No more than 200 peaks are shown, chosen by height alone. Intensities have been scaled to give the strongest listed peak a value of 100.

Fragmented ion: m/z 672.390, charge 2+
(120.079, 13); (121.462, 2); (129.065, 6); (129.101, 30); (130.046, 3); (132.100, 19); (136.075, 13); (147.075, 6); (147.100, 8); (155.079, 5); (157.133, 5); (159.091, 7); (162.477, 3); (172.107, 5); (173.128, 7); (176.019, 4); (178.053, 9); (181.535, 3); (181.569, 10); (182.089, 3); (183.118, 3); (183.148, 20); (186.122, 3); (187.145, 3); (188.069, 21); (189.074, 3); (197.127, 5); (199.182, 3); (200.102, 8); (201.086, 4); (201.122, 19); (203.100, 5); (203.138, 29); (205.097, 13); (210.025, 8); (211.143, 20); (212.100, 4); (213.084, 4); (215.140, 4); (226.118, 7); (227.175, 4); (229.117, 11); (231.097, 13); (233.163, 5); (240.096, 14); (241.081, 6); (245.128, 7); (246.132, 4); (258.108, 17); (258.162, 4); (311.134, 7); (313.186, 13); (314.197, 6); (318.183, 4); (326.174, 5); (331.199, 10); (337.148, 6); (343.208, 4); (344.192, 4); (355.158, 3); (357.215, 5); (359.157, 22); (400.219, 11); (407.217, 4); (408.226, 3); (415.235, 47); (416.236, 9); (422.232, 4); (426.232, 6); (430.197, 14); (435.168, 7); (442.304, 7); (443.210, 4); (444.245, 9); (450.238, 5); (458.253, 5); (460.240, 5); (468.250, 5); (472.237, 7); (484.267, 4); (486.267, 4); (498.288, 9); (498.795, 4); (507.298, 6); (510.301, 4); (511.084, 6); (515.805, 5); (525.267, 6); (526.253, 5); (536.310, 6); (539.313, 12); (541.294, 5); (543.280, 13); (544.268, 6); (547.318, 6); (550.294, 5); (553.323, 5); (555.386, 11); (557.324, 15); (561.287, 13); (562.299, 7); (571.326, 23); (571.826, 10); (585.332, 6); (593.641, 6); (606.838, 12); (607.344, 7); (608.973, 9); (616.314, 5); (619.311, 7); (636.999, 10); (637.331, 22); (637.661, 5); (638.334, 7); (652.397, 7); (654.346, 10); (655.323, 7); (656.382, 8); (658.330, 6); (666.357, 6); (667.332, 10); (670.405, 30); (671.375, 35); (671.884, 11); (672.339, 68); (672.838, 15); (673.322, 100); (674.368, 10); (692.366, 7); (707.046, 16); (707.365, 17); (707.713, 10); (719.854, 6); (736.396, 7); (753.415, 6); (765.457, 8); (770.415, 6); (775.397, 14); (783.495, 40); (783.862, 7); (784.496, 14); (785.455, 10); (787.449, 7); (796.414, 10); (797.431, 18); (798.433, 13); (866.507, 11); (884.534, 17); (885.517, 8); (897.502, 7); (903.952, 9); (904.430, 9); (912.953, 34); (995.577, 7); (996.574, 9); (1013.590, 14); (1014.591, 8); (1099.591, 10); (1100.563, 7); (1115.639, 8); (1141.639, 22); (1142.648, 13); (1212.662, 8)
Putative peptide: VEKSILLTEQAL
Assignment confidence: confident
Lower-ranked matches: -
Modified residues: none
Calculated monoisotopic mass: 1342.7708 Da
Share of listed intensity explained: 30%
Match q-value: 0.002
Species: Homo sapiens
Order taken from the database: V1-E2
Assigned peaks: 132.100 y1 | 203.138 y2 | 331.199 y3 | 460.240 y4 | 561.287 y5 | 674.368 y6 | 787.449 y7 | 1115.639 y10 | 229.117 b2 | 357.215 b3 | 444.245 b4 | 557.324 b5 | 670.405 b6 | 783.495 b7 | 884.534 b8 | 1013.590 b9 | 507.298 b9^2 | 1141.639 b10 | 571.326 b10^2 | 1212.662 b11 | 606.838 b11^2 | 313.186 y3-H2O | 443.210 y4-NH3 | 543.280 y5-H2O | 544.268 y5-NH3 | 770.415 y7-NH3 | 426.232 b4-H2O | 539.313 b5-H2O | 652.397 b6-H2O | 995.577 b9-H2O | 996.574 b9-NH3 | 498.288 b9-H2O^2 | 201.122 a2 | 359.157 internal-TEQ | 472.237 internal-LTEQ | 571.826 b10^2 M+1 | 607.344 b11^2 M+1 | 784.496 b7 M+1 | 1014.591 b9 M+1 | 1142.648 b10 M+1

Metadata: Material from Homo sapiens was analysed. Tear proteins reduced (DTT) and alkylated (IAA), passed through 10 kDa filter; filtrate peptides desalted on Strata-X SPE; nanoLC on Ultimate3000 with Orbitrap Eclipse, HCD-product-dependent ETD/EThcD; Byonic search. There was no protease digestion in this experiment. MS/MS on Orbitrap Eclipse, fragmentation by HCD.